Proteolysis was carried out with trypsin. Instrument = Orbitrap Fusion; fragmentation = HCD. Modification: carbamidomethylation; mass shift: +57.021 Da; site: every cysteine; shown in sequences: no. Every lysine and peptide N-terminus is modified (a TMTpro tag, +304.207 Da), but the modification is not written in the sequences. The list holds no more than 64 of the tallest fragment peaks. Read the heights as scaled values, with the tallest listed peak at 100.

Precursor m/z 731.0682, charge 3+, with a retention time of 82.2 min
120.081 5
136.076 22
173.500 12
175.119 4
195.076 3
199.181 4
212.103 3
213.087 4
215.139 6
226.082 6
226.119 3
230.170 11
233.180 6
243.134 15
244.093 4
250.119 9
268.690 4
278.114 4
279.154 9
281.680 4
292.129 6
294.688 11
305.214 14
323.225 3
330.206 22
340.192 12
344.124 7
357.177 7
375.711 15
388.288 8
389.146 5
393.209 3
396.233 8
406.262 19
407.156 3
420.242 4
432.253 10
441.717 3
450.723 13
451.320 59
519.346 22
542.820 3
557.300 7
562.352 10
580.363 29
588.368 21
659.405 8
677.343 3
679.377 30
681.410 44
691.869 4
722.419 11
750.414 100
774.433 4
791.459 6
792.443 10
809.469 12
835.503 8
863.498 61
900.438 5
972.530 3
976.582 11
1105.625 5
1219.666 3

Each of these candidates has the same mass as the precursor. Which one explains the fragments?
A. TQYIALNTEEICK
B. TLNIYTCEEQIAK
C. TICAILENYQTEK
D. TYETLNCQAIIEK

C, namely TICAILENYQTEK. Matching the b and y ions to the spectrum gives 2 for A, 3 for B, 13 for C and 3 for D.

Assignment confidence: near certain, 99%
What each peak is: 451.320 -> y1 | 580.363 -> y2 | 681.410 -> y3 | 809.469 -> y4 | 972.530 -> y5 | 406.262 -> b1 | 519.346 -> b2 | 679.377 -> b3 | 750.414 -> b4 | 863.498 -> b5 | 976.582 -> b6 | 1105.625 -> b7 | 1219.666 -> b8 | 562.352 -> y2-H2O | 281.680 -> y2-H2O++ | 791.459 -> y4-H2O | 792.443 -> y4-NH3 | 396.233 -> y4-H2O++ | 722.419 -> a4 | 835.503 -> a5 | 215.139 -> internal-LE-CO | 226.082 -> internal-EN-H2O | 243.134 -> internal-LE | 244.093 -> internal-EN | 250.119 -> internal-NY-CO | 278.114 -> internal-NY | 292.129 -> internal-YQ | 357.177 -> internal-LEN | 389.146 -> internal-ENY-H2O | 407.156 -> internal-ENY | 136.076 -> imm. Y | 305.214 -> tag ion